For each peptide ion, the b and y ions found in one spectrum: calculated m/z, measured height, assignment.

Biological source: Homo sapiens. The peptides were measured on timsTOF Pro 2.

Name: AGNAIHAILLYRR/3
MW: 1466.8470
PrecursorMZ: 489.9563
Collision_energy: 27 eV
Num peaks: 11
243.109 27 b3
427.230 33 b5
452.790 28 y7 2+
521.319 100 y8 2+
577.861 26 y9 2+
607.367 21 y4
613.380 14 y10 2+
670.401 80 y11 2+
698.912 77 y12 2+
720.452 11 y5
904.573 30 y7

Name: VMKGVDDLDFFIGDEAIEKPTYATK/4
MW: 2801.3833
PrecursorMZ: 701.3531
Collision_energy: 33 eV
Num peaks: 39
248.160 9 y2
319.198 23 y3
340.684 49 y6 2+
373.181 9 b7 2+
416.233 11 b4
429.723 23 b8 2+
482.261 21 y4
487.237 67 b9 2+
515.301 80 b5
525.795 43 y9 2+
560.771 31 b10 2+
561.314 100 y10 2+
583.309 20 y5
625.835 59 y11 2+
630.328 46 b6
680.361 44 y6
683.348 23 y12 2+
690.847 10 b12 2+
711.859 96 y13 2+
719.358 58 b13 2+
745.355 42 b7
768.401 90 y14 2+
808.456 83 y7
841.393 77 b15 2+
841.935 32 y15 2+
858.439 25 b8
915.470 39 y16 2+
937.499 10 y8
972.983 27 y17 2+
973.466 39 b9
1050.583 9 y9
1120.534 56 b10
1121.620 23 y10
1222.597 35 y22 2+
1267.603 42 b11
1328.646 27 b24 2+
1365.690 19 y12
1422.711 10 y13
1535.795 9 y14

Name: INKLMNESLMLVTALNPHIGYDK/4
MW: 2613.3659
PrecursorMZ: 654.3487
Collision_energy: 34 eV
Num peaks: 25
262.140 61 y2
356.229 42 b3
366.687 80 y6 2+
415.214 39 y7 2+
465.739 97 b8 2+
469.313 45 b4
472.235 14 y8 2+
482.225 69 y4
522.281 38 b9 2+
528.777 59 y9 2+
564.296 100 y10 2+
595.309 53 y5
600.354 50 b5
614.820 62 y11 2+
714.397 51 b6
732.367 97 y6
829.420 16 y7
886.474 15 y16 2+
930.471 66 b8
943.463 31 y8
1043.555 58 b9
1056.547 34 y9
1127.584 54 y10
1228.632 35 y11
1327.700 46 y12

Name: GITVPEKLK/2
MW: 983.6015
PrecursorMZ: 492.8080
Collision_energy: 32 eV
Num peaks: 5
272.160 77 b3
388.292 32 y3
468.282 66 b5
614.387 100 y5
814.503 35 y7

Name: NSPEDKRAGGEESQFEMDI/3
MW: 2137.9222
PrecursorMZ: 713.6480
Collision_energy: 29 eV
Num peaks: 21
247.129 72 y2
378.169 55 y3
428.178 42 b4
506.744 37 b10 2+
507.212 34 y4
543.205 21 b5
571.265 41 b11 2+
635.787 9 b12 2+
654.280 51 y5
671.299 29 b6
679.303 27 b13 2+
734.822 40 y13 2+
743.332 70 b14 2+
816.866 79 b15 2+
827.401 39 b7
881.387 80 b16 2+
946.908 72 b17 2+
969.431 37 y17 2+
1004.421 100 b18 2+
1141.523 32 b11
1485.656 39 b14

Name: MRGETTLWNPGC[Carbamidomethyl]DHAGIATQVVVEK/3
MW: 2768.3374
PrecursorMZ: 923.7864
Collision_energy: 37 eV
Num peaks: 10
375.224 100 y3
474.213 39 b4
676.308 24 b6
840.922 49 y16 2+
863.875 37 b15 2+
873.504 57 y8
975.472 11 b8
1089.515 49 b9
1247.602 11 b23 2+
1583.785 27 y15

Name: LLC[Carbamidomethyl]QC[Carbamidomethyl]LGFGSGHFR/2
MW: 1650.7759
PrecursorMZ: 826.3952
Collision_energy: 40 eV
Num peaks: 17
227.175 26 b2
322.187 13 y2
387.206 13 b3
459.246 29 y3
515.265 46 b4
516.268 48 y4
603.300 22 y5
660.321 61 y6
675.295 34 b5
807.390 14 y7
864.411 100 y8
977.495 57 y9
1136.523 10 b10
1137.526 41 y10
1265.584 29 y11
1425.615 13 y12
1477.672 10 b13

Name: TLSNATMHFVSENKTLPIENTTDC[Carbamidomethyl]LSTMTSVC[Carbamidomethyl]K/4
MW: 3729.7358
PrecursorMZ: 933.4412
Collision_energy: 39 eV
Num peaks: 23
307.143 100 y2
493.244 78 y4
594.292 43 y5
595.287 42 b11 2+
725.332 35 y6
826.380 37 y7
831.401 61 b15 2+
887.943 34 b16 2+
913.412 55 y8
1003.467 13 b9
1026.496 49 y9
1102.535 12 b10
1114.554 95 b20 2+
1150.053 27 y20 2+
1165.078 27 b21 2+
1186.526 29 y10
1189.567 36 b11
1207.074 14 y21 2+
1273.116 12 b23 2+
1318.610 49 b12
1353.131 46 b24 2+
1364.646 13 y24 2+
1560.748 40 b14

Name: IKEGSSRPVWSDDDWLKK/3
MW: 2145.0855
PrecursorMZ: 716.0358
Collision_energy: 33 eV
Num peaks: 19
258.145 50 b5 2+
275.208 40 y2
371.229 73 b3
477.772 20 b9 2+
515.282 9 b5
570.812 46 b10 2+
574.371 85 y4
689.398 31 y5
786.868 49 b14 2+
804.425 21 y6
859.928 55 y14 2+
888.439 11 y15 2+
936.450 9 b16 2+
952.961 100 y16 2+
954.537 78 b9
1006.484 24 y8
1017.008 23 y17 2+
1192.563 20 y9
1291.632 38 y10

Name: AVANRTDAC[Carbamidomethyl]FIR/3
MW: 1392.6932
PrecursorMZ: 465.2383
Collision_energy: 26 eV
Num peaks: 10
288.203 36 y2
333.673 41 y5 2+
435.271 44 y3
519.761 35 y8 2+
576.783 35 y9 2+
595.302 79 y4
612.301 100 y10 2+
666.339 45 y5
781.366 30 y6
882.414 34 y7

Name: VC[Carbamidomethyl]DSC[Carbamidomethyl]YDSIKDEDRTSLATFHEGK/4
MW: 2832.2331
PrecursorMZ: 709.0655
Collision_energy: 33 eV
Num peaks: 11
260.106 57 b2
395.198 55 y7 2+
462.165 11 b4
470.236 45 y4
623.831 53 y11 2+
745.865 100 y13 2+
789.389 38 y7
803.379 30 y14 2+
1024.998 76 y18 2+
1090.553 29 y10
1106.529 25 y19 2+

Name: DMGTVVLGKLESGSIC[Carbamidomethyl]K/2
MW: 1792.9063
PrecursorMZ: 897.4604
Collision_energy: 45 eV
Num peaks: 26
247.075 36 b2
304.096 32 b3
307.143 64 y2
405.144 100 b4
420.228 63 y3
504.212 85 b5
507.260 70 y4
564.281 46 y5
603.281 80 b6
651.313 37 y6
716.365 12 b7
773.386 49 b8
780.356 12 y7
893.440 41 y8
1014.565 45 b10
1021.535 28 y9
1078.556 36 y10
1143.608 25 b11
1191.640 11 y11
1287.661 11 b13
1290.709 23 y12
1374.693 12 b14
1389.777 26 y13
1487.777 57 b15
1547.846 30 y15
1647.808 12 b16

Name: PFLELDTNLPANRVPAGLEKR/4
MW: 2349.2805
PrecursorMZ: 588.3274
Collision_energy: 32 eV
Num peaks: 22
245.128 52 b2
303.214 12 y2
358.213 28 b3
385.730 36 y7 2+
432.257 36 y3
487.255 57 b4
545.341 11 y4
570.336 86 y10 2+
600.339 79 b5
602.362 53 y5
605.854 50 y11 2+
654.381 61 y12 2+
673.399 40 y6
710.923 51 y13 2+
715.366 55 b6
767.944 12 y14 2+
770.452 100 y7
816.414 32 b7
818.468 76 y15 2+
869.520 11 y8
930.457 11 b8
932.524 26 y17 2+

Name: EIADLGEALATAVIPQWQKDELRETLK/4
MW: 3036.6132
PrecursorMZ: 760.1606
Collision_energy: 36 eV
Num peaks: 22
243.134 31 b2
429.198 25 b4
542.282 30 b5
566.322 100 y9 2+
599.304 11 b6
728.346 34 b7
799.383 11 b8
835.947 60 y13 2+
888.515 11 y7
892.489 45 y14 2+
912.467 25 b9
942.023 27 y15 2+
977.541 45 y16 2+
1028.065 15 y17 2+
1063.584 52 y18 2+
1075.560 11 b20 2+
1120.126 33 y19 2+
1155.644 55 y20 2+
1248.677 11 y22 2+
1259.695 51 y10
1445.775 32 y11
1670.886 11 y13